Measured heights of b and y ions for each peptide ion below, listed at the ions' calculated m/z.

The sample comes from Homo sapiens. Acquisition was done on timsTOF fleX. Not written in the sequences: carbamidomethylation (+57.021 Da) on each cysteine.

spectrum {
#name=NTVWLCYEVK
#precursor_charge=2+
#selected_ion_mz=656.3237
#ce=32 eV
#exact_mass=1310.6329
216.098 <61%> <b2>
315.166 <32%> <b3>
375.224 <30%> <y3>
501.246 <33%> <b4>
538.287 <46%> <y4>
614.330 <29%> <b5>
698.318 <90%> <y5>
774.360 <29%> <b6>
811.402 <98%> <y6>
997.481 <100%> <y7>
1066.466 <45%> <b8>
1096.550 <27%> <y8>
1197.597 <19%> <y9>
}

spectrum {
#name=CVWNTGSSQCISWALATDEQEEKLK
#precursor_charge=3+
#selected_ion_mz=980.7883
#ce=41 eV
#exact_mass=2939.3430
446.186 <61%> <b3>
560.229 <51%> <b4>
595.799 <90%> <y10++>
652.341 <65%> <y11++>
661.276 <48%> <b5>
687.859 <78%> <y12++>
718.298 <68%> <b6>
774.436 <45%> <y6>
805.330 <48%> <b7>
824.415 <66%> <y14++>
1068.518 <62%> <y18++>
1112.034 <58%> <y19++>
1140.544 <82%> <y20++>
1190.590 <24%> <y10>
1191.068 <100%> <y21++>
1248.090 <44%> <y22++>
1341.129 <65%> <y23++>
1397.626 <46%> <b24++>
}

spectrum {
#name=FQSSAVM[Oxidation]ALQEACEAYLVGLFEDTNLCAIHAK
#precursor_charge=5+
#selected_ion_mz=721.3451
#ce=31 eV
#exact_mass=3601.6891
276.134 <16%> <b2>
355.209 <26%> <y3>
363.166 <15%> <b3>
468.293 <19%> <y4>
514.271 <16%> <y9++>
521.235 <18%> <b5>
539.330 <19%> <y5>
571.785 <24%> <y10++>
620.304 <27%> <b6>
636.306 <18%> <y11++>
699.361 <38%> <y6>
709.840 <23%> <y12++>
766.382 <28%> <y13++>
767.339 <11%> <b7>
794.893 <100%> <y14++>
812.445 <17%> <y7>
838.376 <17%> <b8>
844.427 <12%> <y15++>
900.969 <14%> <y16++>
926.488 <6%> <y8>
951.460 <14%> <b9>
982.501 <16%> <y17++>
1018.020 <16%> <y18++>
1027.535 <13%> <y9>
1079.519 <18%> <b10>
1142.562 <6%> <y10>
1162.556 <14%> <y20++>
1198.075 <13%> <y21++>
1208.562 <13%> <b11>
1279.599 <14%> <b12>
1418.673 <3%> <y12>
}

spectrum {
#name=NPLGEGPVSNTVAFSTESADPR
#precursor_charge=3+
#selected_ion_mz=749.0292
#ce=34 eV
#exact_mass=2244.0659
272.172 <79%> <y2>
325.187 <82%> <b3>
387.199 <94%> <y3>
458.236 <55%> <y4>
540.751 <47%> <y10++>
545.268 <78%> <y5>
674.310 <68%> <y6>
764.394 <61%> <b8>
775.358 <66%> <y7>
851.426 <100%> <b9>
862.390 <34%> <y8>
965.469 <61%> <b10>
1009.458 <85%> <y9>
1066.516 <38%> <b11>
1080.496 <40%> <y10>
1165.585 <56%> <b12>
1179.564 <57%> <y11>
1236.622 <12%> <b13>
1470.722 <69%> <b15>
}

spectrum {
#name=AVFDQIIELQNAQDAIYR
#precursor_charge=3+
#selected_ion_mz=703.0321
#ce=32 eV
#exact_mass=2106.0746
418.717 <100%> <y7++>
433.208 <68%> <b4>
451.266 <68%> <y3>
522.303 <57%> <y4>
539.767 <86%> <y9++>
561.267 <100%> <b5>
596.309 <91%> <y10++>
637.330 <78%> <y5>
660.831 <67%> <y11++>
674.351 <39%> <b6>
717.373 <65%> <y12++>
765.389 <88%> <y6>
787.435 <73%> <b7>
836.426 <50%> <y7>
916.477 <22%> <b8>
950.469 <78%> <y8>
1191.612 <64%> <y10>
1271.663 <80%> <b11>
}

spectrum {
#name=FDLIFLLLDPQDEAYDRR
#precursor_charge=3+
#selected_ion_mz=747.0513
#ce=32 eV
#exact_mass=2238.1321
263.103 <16%> <b2>
376.187 <29%> <b3>
489.271 <29%> <b4>
575.268 <44%> <y9++>
632.781 <41%> <y10++>
636.339 <14%> <b5>
689.323 <54%> <y11++>
745.865 <100%> <y12++>
749.423 <15%> <b6>
802.407 <32%> <y13++>
809.390 <6%> <y6>
862.507 <11%> <b7>
875.942 <81%> <y14++>
932.484 <27%> <y15++>
989.026 <10%> <y16++>
1046.539 <22%> <y17++>
1149.528 <13%> <y9>
1430.757 <14%> <b12>
}